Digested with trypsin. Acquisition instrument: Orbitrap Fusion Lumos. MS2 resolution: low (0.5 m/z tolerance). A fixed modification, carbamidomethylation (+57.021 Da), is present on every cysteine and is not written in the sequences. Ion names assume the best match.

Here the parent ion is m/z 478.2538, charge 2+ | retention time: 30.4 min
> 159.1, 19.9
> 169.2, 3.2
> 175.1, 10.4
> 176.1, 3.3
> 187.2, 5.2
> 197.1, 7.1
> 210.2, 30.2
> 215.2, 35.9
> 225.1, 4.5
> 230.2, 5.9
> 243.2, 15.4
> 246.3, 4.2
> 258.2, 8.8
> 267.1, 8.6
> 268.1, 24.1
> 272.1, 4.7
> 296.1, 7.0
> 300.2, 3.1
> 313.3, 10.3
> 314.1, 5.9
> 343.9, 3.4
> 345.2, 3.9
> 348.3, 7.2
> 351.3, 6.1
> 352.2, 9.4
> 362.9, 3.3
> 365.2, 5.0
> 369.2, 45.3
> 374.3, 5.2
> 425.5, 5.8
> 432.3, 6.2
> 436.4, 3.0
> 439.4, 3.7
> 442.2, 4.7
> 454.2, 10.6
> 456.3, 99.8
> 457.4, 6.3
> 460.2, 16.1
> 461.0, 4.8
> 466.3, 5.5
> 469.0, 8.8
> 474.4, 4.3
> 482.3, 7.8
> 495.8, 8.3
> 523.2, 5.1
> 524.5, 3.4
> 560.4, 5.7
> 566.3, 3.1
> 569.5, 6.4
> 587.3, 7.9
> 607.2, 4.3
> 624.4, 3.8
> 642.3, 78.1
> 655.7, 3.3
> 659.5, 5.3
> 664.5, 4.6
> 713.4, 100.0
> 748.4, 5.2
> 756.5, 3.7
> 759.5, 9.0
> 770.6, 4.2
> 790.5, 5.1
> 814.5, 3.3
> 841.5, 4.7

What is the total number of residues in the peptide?
It has 8 residues.

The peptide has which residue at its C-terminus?
Arginine, symbol R.

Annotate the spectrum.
[(175.1, "y1"), (369.2, "y3"), (456.3, "y4"), (642.3, "y5"), (713.4, "y6"), (243.2, "b2"), (587.3, "b5"), (351.3, "y3-H2O"), (352.2, "y3-NH3"), (624.4, "y5-H2O"), (225.1, "b2-H2O"), (296.1, "b3-H2O"), (482.3, "b4-H2O"), (215.2, "a2"), (469.0, "prec-H2O 2+"), (159.1, "imm. W"), (457.4, "y4 iso1")]

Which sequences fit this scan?
ELAWSPPR
How sure: 99%
Lower-ranked matches: none in contention

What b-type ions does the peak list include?
b2 and b5.